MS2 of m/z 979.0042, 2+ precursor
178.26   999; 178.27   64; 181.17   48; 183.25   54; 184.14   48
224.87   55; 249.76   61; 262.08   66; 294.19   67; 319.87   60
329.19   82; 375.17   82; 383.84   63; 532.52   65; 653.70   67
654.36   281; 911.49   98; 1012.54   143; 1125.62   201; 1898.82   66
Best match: FDTGSGPAVLTSAVPVEPGR
Assignment confidence: 0.90
Modifications: none | Formula: C86H137N23O29 | Precursor mass error: -0.7 ppm | Backbone bonds with an ion: 5 of 19 | Protein: Agrin (AGRN, A0A096P2E3) | Observed mass: 1955.994 Da
Peak labels: [(329.19, "y3"), (654.36, "y6"), (911.49, "y9"), (1012.54, "y10"), (1125.62, "y11")]

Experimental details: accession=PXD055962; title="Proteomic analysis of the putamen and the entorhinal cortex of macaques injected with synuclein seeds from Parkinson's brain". Sample details: organism: Papio (baboon). Cleaved with trypsin. Which instrument and fragmentation? Orbitrap Fusion Lumos and HCD.